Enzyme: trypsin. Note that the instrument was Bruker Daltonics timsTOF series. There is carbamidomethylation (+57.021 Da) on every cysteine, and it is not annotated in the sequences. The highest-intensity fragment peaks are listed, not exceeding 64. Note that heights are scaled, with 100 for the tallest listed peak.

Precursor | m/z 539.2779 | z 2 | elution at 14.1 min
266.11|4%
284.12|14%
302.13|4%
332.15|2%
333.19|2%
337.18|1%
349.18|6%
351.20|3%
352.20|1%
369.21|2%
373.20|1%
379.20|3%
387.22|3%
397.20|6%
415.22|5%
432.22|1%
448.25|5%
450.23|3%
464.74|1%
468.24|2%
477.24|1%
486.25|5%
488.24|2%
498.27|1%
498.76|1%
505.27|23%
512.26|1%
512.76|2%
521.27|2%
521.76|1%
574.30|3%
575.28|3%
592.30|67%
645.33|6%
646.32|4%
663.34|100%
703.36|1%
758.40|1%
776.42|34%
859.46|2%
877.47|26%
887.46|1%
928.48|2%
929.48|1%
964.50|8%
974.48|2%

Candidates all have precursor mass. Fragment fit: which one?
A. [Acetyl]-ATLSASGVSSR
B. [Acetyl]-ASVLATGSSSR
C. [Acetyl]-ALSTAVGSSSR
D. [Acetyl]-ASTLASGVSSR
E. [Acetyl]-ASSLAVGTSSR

(D)

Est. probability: 85%
Interpreted peaks:
b3-H2O	284.12
b3	302.13
y3-NH3	332.15
y3	349.18
int. STLA	373.20
a4	387.22
b4-H2O	397.20
b4	415.22
y4	448.25
b5-H2O	468.24
b5	486.25
y5-NH3	488.24
y5	505.27
y6-H2O	574.30
y6-NH3	575.28
y6	592.30
y7-H2O	645.33
y7-NH3	646.32
y7	663.34
y8-H2O	758.40
y8	776.42
y9-H2O	859.46
y9	877.47
y10	964.50